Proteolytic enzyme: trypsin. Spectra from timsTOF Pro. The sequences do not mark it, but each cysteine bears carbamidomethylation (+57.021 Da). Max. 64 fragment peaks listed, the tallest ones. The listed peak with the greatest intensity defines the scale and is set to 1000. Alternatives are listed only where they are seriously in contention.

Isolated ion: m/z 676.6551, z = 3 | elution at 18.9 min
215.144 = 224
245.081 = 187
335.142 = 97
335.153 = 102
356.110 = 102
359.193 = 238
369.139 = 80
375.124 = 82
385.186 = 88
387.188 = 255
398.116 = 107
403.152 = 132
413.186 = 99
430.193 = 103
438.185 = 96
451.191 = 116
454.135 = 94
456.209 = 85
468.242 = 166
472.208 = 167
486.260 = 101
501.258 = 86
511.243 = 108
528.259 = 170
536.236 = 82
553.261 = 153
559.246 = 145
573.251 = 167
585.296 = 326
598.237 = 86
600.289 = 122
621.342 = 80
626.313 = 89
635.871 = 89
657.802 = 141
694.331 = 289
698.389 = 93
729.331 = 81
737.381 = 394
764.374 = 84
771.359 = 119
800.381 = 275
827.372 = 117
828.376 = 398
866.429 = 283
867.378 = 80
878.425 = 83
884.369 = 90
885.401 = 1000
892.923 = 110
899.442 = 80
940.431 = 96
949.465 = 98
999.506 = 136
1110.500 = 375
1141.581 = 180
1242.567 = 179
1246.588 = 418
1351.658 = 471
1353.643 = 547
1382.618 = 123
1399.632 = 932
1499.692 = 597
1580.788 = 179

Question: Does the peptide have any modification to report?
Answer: No modification to report.

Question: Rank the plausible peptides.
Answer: AATGEVVSAEDLGGADLHCR, confident

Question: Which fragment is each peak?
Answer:
335.153,y2
472.208,y3
585.296,y4
771.359,y6
828.376,y7
885.401,y8
1242.567,y11
1499.692,y14
892.923,y17++
430.193,b5
867.378,y8-H2O
1382.618,y13-H2O
511.243,b6-H2O
387.188,internal TGEV

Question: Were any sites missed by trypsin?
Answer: It has none.